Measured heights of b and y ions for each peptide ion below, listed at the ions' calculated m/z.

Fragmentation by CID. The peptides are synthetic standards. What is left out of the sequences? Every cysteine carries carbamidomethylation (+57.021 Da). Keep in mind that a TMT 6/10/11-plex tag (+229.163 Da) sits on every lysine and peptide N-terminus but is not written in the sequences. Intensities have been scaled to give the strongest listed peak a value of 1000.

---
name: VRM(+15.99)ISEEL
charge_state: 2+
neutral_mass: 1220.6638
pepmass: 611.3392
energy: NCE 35
peak_mz: [261.145, 329.239, 373.233, 416.749, 477.219, 481.271, 485.340, 545.792, 590.303, 632.375, 737.339, 745.459, 832.491, 893.440, 961.534, 1090.576]
I: [30, 70, 40, 70, 20, 470, 90, 1000, 100, 20, 10, 40, 50, 40, 60, 30]
annotation: ["y2+", "b1+", "b4++", "b5++", "y4+", "b6++", "b2+", "b7++", "y5+", "b3+", "y6+", "b4+", "b5+", "y7+", "b6+", "b7+"]

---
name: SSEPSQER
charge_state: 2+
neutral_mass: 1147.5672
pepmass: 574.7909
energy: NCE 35
peak_mz: [175.119, 304.162, 317.202, 404.234, 416.693, 432.220, 519.252, 533.277, 616.305, 630.330, 717.362, 745.348, 832.380, 845.420, 974.463]
I: [120, 30, 70, 90, 20, 10, 20, 1000, 880, 30, 120, 30, 100, 90, 290]
annotation: ["y1+", "y2+", "b1+", "b2+", "y7++", "y3+", "y4+", "b3+", "y5+", "b4+", "b5+", "y6+", "y7+", "b6+", "b7+"]

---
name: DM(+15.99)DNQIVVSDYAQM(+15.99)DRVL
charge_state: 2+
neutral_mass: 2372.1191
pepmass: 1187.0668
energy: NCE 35
peak_mz: [345.197, 387.271, 492.233, 502.298, 607.260, 649.334, 706.348, 721.302, 762.890, 777.392, 826.919, 848.429, 849.361, 941.454, 962.445, 1011.493, 1061.513, 1071.985, 1121.520, 1126.520, 1160.582, 1213.552, 1247.614, 1312.620, 1362.641, 1411.689, 1524.773, 1525.704, 1596.741, 1652.831, 1724.800, 1766.874, 1871.835, 1881.901, 1986.862]
I: [80, 220, 30, 50, 340, 50, 10, 60, 20, 60, 30, 130, 210, 10, 260, 1000, 430, 20, 30, 160, 500, 370, 80, 370, 860, 280, 90, 140, 60, 30, 70, 380, 10, 30, 130]
annotation: ["b1+", "y3+", "b2+", "y4+", "b3+", "y5+", "y12++", "b4+", "y13++", "y6+", "y14++", "y7+", "b5+", "y16++", "b6+", "y8+", "b7+", "b16++", "b17++", "y9+", "b8+", "y10+", "b9+", "y11+", "b10+", "y12+", "y13+", "b11+", "b12+", "y14+", "b13+", "y15+", "b14+", "y16+", "b15+"]

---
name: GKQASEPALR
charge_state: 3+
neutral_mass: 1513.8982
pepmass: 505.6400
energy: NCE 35
peak_mz: [175.119, 287.192, 288.203, 322.728, 359.240, 372.206, 386.758, 422.276, 456.293, 465.792, 530.314, 578.840, 585.336, 614.359, 614.864, 644.450, 670.901, 672.367, 743.405, 871.463]
I: [120, 30, 20, 50, 30, 40, 100, 100, 570, 180, 1000, 130, 40, 500, 350, 40, 270, 70, 30, 20]
annotation: ["y1+", "b1+", "y2+", "b2++", "y3+", "y7++", "b3++", "b4++", "y4+", "b5++", "b6++", "b7++", "y5+", "b8++", "y9++", "b2+", "b9++", "y6+", "y7+", "y8+"]

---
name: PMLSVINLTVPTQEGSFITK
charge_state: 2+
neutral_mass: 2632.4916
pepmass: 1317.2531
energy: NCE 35
peak_mz: [376.276, 458.263, 477.323, 571.348, 590.407, 658.380, 737.476, 757.448, 824.508, 870.532, 881.529, 882.491, 984.575, 1010.572, 1088.625, 1097.659, 1138.631, 1198.707, 1239.678, 1297.775, 1336.731, 1435.799, 1536.847, 1649.931, 1752.977, 1763.974, 1877.058, 1976.127]
I: [20, 60, 60, 100, 50, 160, 40, 210, 30, 250, 130, 50, 300, 60, 10, 450, 40, 270, 40, 50, 1000, 190, 260, 80, 20, 130, 70, 20]
annotation: ["y1+", "b2+", "y2+", "b3+", "y3+", "b4+", "y4+", "b5+", "y5+", "b6+", "y6+", "y14++", "b7+", "y7+", "y18++", "b8+", "y8+", "b9+", "y9+", "b10+", "y10+", "y11+", "y12+", "y13+", "b14+", "y14+", "y15+", "y16+"]